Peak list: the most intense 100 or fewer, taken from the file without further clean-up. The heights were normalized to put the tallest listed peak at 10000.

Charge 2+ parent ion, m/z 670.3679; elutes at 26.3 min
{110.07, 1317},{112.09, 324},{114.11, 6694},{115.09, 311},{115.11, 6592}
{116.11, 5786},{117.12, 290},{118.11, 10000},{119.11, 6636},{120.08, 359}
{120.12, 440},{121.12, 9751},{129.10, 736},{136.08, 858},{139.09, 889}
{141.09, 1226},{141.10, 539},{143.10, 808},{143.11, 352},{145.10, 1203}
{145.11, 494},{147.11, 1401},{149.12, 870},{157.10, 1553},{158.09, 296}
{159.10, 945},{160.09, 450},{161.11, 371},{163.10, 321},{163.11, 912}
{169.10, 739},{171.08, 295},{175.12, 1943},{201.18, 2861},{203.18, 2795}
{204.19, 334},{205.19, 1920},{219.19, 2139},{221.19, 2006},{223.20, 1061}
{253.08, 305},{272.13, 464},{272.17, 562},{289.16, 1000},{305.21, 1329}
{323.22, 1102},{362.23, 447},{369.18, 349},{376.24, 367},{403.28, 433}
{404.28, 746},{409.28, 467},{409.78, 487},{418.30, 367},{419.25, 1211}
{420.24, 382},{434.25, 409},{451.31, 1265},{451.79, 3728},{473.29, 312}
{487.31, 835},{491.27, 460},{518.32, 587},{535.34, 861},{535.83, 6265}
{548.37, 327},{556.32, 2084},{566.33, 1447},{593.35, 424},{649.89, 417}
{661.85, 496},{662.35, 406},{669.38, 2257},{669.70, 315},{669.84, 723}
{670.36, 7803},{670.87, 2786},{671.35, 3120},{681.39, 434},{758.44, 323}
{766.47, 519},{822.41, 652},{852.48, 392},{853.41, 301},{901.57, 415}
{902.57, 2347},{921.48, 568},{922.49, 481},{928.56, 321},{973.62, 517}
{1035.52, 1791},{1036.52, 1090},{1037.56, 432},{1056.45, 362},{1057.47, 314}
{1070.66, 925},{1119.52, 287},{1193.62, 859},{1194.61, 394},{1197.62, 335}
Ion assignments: 175.12: y1 +R; 289.16: y2 +N; 822.41: y6; 921.48: y7 +V; 419.25: b1 +(+304.21)-N; 518.32: b2 +V; 681.39: b3 +Y; 158.09: y1-17; 661.85: prec-17^2+; 112.09: imm(R-17); 136.08: imm(Y); 114.11: reporter; 115.11: reporter; 116.11: reporter; 117.12: reporter; 118.11: reporter; 119.11: reporter; 120.12: reporter; 121.12: reporter; 662.35: prec-17^2+ isotope; 922.49: y7 isotope
Best hit: (+304.21)-NVYLQENR (highly likely)
Calculated monoisotopic mass: 1338.7199 Da
Mass error: +1.0 ppm
Explained intensity: 40%
Backbone bonds with an ion: 5 of 7
Protein: U2 snRNP-associated SURP motif-containing protein (C7M84_024717, A0A3R7PTF3)
Location: 1022-1029
Organism: Penaeus vannamei
Neutral mass: 1338.721 Da
Residues whose order the peaks leave open: L4-E6

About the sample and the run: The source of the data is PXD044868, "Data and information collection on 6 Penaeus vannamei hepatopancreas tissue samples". The sample originates from Penaeus vannamei. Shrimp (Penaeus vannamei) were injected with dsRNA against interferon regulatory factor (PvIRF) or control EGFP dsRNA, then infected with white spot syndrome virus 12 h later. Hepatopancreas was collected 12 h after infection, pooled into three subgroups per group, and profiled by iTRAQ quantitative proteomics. Conditions of this sample: material: hepatopancreas; treatment: white spot syndrome virus infection; time: 12 h post infection. Proteolysis was carried out with trypsin. Tandem mass spectra were obtained on Q Exactive HF.